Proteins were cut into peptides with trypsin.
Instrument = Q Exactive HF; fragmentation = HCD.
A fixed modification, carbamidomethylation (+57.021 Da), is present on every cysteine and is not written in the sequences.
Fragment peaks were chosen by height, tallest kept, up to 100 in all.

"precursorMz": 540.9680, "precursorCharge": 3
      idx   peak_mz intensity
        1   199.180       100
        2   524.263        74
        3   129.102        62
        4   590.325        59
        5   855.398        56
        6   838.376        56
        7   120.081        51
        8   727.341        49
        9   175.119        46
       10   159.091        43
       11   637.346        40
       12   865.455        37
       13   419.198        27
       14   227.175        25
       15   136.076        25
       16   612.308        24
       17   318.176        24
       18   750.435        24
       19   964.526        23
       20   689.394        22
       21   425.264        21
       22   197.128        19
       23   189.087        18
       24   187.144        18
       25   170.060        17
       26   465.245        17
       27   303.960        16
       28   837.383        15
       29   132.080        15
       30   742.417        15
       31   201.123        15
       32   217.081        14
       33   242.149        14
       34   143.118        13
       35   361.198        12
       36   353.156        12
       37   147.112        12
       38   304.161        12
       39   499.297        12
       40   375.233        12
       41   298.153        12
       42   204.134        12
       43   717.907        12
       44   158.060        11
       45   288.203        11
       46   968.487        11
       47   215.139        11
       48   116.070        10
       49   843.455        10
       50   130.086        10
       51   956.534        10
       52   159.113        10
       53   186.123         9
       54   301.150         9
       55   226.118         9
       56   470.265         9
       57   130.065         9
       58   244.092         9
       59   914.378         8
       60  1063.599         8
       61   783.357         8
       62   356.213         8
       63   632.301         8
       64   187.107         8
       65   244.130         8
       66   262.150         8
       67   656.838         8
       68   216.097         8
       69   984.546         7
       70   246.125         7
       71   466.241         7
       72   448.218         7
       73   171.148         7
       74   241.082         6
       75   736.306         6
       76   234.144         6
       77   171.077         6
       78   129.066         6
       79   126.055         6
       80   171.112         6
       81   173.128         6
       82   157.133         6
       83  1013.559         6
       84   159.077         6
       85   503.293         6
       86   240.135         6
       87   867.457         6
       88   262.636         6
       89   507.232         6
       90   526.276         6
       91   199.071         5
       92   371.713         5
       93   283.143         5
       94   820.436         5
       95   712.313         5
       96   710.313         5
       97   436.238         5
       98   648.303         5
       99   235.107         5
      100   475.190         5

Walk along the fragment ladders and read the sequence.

A neutral mass of 1619.882 Da follows from the precursor at m/z 540.9680 with charge 3+.

Reading from the C-terminal end, the y series starts at water plus a proton (19.018):
y1 175.119: +156.101 = R
y2 361.198: +186.079 = W
y3 524.263: +163.065 = Y
y4 637.346: +113.083 = L/I
y5 750.435: +113.089 = L/I
y6 865.455: +115.020 = D
y7 964.526: +99.071 = V
y8 1063.599: +99.073 = V
From the last y ion up to MH+: 557.29 = a gap, not read here

Reading, N- to C-terminus: [557.29]VVDLLYWR (unresolved stretches are given as masses). Leu and Ile weigh the same, so both are written L.

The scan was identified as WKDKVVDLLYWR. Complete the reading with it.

WKDK accounts for the 557.29 gap (calc. 557.296).
Calculated mass 1619.882 Da; observed 1619.882 Da.

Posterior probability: 99%
Interpreted peaks: [(524.263, "y3"), (175.119, "y1"), (159.091, "Imm-W"), (637.346, "y4"), (865.455, "y6"), (136.076, "Imm-Y"), (750.435, "y5"), (964.526, "y7"), (361.198, "y2"), (298.153, "b2-NH3"), (717.907, "y11++"), (1063.599, "y8"), (984.546, "b8"), (262.636, "y3++"), (507.232, "y3-NH3"), (436.238, "b7++")]
Further peaks fit a co-eluting peptide: LLQDFFNGK, 2+, precursor 541.29. Ions: y1 147.112, y2 204.134, b2 227.175, y3 318.176, y4 465.245, b4 470.265, y6 727.341, y7 855.398, y8 968.487